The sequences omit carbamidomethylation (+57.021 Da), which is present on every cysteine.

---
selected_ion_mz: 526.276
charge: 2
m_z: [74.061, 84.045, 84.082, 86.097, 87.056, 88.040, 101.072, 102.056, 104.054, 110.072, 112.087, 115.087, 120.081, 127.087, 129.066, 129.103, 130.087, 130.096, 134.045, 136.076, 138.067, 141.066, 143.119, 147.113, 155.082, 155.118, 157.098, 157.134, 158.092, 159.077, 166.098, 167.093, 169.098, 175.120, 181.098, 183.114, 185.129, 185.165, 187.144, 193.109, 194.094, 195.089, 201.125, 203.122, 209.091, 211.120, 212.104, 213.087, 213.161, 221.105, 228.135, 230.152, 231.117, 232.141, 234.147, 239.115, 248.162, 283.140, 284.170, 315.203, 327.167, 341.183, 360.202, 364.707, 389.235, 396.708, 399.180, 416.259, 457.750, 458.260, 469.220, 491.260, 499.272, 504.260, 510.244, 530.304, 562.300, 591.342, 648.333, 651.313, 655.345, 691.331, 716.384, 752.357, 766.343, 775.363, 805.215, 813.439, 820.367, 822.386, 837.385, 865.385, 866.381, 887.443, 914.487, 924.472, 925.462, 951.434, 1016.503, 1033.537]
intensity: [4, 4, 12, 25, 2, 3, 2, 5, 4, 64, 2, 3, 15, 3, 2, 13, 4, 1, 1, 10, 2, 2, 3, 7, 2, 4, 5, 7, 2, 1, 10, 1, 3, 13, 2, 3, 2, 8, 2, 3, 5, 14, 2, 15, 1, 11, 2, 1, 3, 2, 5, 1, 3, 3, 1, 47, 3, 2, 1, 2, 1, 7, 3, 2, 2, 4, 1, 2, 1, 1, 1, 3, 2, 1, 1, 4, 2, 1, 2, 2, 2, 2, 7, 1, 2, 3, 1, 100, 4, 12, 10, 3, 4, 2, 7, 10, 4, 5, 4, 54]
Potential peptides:
1. HTPWNAVAR [99%]
Mods: none
Formula: C47H70N16O12
Calculated monoisotopic mass: 1050.5359 Da
Explained intensity: 40%
Bond coverage: 6 of 8
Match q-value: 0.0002
Observed mass: 1050.537 Da
Stretches of unproven order: A6-A8
Peak assignments: y7 at 813.439, imm. H at 110.072, b2 at 239.115, y1 at 175.120, a2 at 211.120, y6 at 716.384, y8 at 914.487, imm. T at 74.061, y5 at 530.304, y1-NH3 at 158.092, imm. R-NH3 at 112.087, y4 at 416.259, b2-H2O at 221.105, imm. N at 87.056, y8^2 at 457.750, internal PWNA at 469.220

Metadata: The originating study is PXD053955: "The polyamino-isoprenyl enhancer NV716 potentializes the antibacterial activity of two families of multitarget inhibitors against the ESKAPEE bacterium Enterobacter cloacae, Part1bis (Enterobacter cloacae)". Sample: Enterobacter cloacae. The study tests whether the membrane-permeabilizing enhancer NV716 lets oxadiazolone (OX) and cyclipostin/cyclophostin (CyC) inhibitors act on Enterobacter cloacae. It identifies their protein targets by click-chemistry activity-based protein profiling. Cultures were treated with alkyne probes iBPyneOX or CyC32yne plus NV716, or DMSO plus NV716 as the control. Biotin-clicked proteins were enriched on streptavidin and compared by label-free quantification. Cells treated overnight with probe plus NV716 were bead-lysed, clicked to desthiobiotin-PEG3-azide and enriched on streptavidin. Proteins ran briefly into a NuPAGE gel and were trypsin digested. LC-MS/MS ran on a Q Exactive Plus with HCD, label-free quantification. Experimental condition: strain: ATCC 23355; material: cell lysate; extract: streptavidin enrichment of click-labelled proteins. Peptides were produced with trypsin as the protease. Acquired on Q Exactive Plus. The peak lists were processed by MaxQuant, which moves fragments of known charge to their 1+ m/z.